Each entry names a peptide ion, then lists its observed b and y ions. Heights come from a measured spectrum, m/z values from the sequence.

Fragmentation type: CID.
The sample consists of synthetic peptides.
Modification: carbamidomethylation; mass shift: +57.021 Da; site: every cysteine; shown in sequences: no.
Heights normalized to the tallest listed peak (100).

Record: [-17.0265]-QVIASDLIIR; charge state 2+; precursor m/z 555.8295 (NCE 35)
• 175.119 / 32 (y1)
• 288.203 / 83 (y2)
• 324.192 / 35 (b3)
• 394.237 / 2 (y7 2+)
• 395.229 / 38 (b4)
• 401.287 / 43 (y3)
• 450.779 / 51 (y8 2+)
• 482.261 / 28 (b5)
• 500.314 / 3 (y9 2+)
• 514.371 / 17 (y4)
• 597.288 / 14 (b6)
• 629.398 / 44 (y5)
• 710.372 / 39 (b7)
• 716.430 / 71 (y6)
• 787.467 / 39 (y7)
• 823.456 / 100 (b8)
• 936.540 / 89 (b9)

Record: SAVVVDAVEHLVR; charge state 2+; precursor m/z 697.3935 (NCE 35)
• 258.145 / 21 (b3)
• 274.187 / 5 (y2)
• 357.213 / 23 (b4)
• 376.724 / 2 (y6 2+)
• 387.271 / 14 (y3)
• 412.243 / 10 (y7 2+)
• 456.282 / 12 (b5)
• 469.756 / 12 (y8 2+)
• 504.261 / 3 (b10 2+)
• 519.291 / 16 (y9 2+)
• 524.330 / 40 (y4)
• 560.803 / 5 (b11 2+)
• 568.825 / 52 (y10 2+)
• 571.309 / 8 (b6)
• 610.338 / 15 (b12 2+)
• 618.359 / 30 (y11 2+)
• 642.346 / 15 (b7)
• 653.373 / 71 (y5)
• 653.878 / 24 (y12 2+)
• 741.414 / 5 (b8)
• 752.441 / 30 (y6)
• 823.478 / 54 (y7)
• 870.457 / 8 (b9)
• 938.505 / 100 (y8)
• 1007.516 / 9 (b10)
• 1037.574 / 78 (y9)
• 1120.600 / 12 (b11)
• 1136.642 / 20 (y10)
• 1219.668 / 19 (b12)
• 1235.711 / 1 (y11)

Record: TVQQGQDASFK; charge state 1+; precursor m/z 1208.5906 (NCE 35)
• 381.213 / 10 (y3)
• 452.250 / 55 (y4)
• 457.241 / 7 (b4)
• 514.262 / 7 (b5)
• 567.277 / 48 (y5)
• 642.321 / 10 (b6)
• 695.336 / 18 (y6)
• 752.357 / 100 (y7)
• 757.348 / 26 (b7)
• 828.385 / 18 (b8)
• 880.416 / 37 (y8)
• 915.417 / 18 (b9)
• 1008.474 / 49 (y9)
• 1062.485 / 12 (b10)
• 1107.543 / 10 (y10)

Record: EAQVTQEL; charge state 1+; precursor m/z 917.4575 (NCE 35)
• 329.146 / 6 (b3)
• 389.203 / 4 (y3)
• 428.214 / 8 (b4)
• 490.251 / 20 (y4)
• 529.262 / 14 (b5)
• 589.319 / 8 (y5)
• 657.320 / 35 (b6)
• 717.378 / 13 (y6)
• 786.363 / 100 (b7)
• 788.415 / 1 (y7)

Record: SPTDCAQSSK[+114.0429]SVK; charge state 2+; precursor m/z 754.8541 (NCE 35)
• 246.181 / 4 (y2)
• 286.140 / 6 (b3)
• 333.213 / 24 (y3)
• 401.167 / 23 (b4)
• 474.759 / 2 (y8 2+)
• 554.774 / 17 (y9 2+)
• 561.197 / 22 (b5)
• 575.351 / 31 (y4)
• 588.751 / 4 (b10 2+)
• 612.288 / 16 (y10 2+)
• 632.234 / 27 (b6)
• 662.383 / 100 (y5)
• 711.338 / 69 (y12 2+)
• 749.415 / 32 (y6)
• 760.293 / 6 (b7)
• 847.325 / 14 (b8)
• 877.474 / 55 (y7)
• 934.357 / 6 (b9)
• 948.511 / 69 (y8)
• 1108.542 / 55 (y9)
• 1176.495 / 20 (b10)
• 1223.568 / 48 (y10)
• 1263.527 / 9 (b11)
• 1324.616 / 18 (y11)
• 1362.595 / 27 (b12)

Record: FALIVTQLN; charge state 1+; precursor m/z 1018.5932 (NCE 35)
• 332.197 / 1 (b3)
• 445.281 / 5 (b4)
• 475.251 / 8 (y4)
• 544.349 / 11 (b5)
• 574.320 / 7 (y5)
• 645.397 / 6 (b6)
• 687.404 / 2 (y6)
• 773.456 / 49 (b7)
• 800.488 / 4 (y7)
• 886.540 / 100 (b8)